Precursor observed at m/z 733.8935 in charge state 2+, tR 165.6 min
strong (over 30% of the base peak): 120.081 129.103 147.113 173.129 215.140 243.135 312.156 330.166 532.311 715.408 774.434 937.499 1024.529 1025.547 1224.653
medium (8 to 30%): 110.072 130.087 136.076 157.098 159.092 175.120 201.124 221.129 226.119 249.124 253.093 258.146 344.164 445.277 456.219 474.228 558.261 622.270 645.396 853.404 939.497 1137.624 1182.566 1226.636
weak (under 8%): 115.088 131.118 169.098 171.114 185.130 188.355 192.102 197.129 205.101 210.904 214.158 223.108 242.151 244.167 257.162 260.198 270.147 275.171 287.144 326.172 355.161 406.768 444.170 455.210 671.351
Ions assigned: y1 147.113 | y2 275.171 | y4 445.277 | y5 532.311 | y6 645.396 | y7 774.434 | y8 937.499 | y9 1024.529 | y10 1137.624 | y11 1224.653 | b2 243.135 | b3 330.166 | y1-H2O 129.103 | y1-NH3 130.087 | y2-H2O 257.162 | y2-NH3 258.146 | b3-H2O 312.156 | a2 215.140 | internal GL 171.114 | internal SL-CO 173.129 | internal SL 201.124 | internal LQ-CO 214.158 | internal LQ 242.151 | imm(Y) 136.076
Top hit: LESLSYQ[+0.9840]LSGLQK (0.99)
Chemical formula: C65H107N15O23
Error: +4.1 ppm
Explained intensity: 63%
Bond coverage: 10 of 12
Source protein: Lamin-B2 (LMNB2, Q03252)
Observed mass: 1465.772 Da
Order not shown by the fragments: L1-E2, G10-L11

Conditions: Material from Homo sapiens was analysed. Sample details: strain: HEK293T; material: cells; method: Q Exactive, data-dependent MS/MS. Proteins were cut into peptides with trypsin. MS2 fragmentation method: HCD.